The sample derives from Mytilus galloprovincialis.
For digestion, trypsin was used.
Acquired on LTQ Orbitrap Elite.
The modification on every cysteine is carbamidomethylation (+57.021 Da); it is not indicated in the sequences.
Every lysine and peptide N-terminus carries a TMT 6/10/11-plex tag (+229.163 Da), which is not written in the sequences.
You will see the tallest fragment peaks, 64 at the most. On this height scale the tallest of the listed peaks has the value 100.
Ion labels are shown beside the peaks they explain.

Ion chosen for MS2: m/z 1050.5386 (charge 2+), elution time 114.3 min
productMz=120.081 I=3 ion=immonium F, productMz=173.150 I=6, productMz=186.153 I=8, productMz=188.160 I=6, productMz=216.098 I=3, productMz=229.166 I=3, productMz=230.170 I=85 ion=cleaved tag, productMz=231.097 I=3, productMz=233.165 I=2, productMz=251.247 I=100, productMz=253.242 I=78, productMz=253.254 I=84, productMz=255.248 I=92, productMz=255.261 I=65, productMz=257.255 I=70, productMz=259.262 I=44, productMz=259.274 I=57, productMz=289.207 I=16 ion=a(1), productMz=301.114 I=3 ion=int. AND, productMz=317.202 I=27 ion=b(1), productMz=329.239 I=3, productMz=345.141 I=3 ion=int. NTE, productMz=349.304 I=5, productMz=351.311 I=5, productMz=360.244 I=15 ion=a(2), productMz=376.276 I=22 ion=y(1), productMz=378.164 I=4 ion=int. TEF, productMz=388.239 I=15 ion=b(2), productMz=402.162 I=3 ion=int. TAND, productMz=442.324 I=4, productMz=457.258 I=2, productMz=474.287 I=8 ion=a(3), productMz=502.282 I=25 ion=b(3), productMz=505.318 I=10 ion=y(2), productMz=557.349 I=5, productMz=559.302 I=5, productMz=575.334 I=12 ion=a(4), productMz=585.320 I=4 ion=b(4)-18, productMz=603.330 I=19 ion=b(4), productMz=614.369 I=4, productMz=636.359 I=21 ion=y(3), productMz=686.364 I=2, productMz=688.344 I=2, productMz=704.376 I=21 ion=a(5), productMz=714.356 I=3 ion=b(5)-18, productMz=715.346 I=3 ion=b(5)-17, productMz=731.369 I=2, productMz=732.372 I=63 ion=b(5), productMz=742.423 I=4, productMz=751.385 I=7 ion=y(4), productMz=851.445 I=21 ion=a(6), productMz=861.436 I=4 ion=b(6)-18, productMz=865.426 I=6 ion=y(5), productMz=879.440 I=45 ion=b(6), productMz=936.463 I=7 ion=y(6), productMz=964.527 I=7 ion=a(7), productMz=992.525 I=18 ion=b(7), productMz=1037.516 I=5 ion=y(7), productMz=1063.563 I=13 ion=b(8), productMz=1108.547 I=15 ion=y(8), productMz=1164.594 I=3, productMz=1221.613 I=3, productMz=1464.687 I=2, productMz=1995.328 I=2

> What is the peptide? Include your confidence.
SANTEFIATANDMEK
Probability correct: 0.99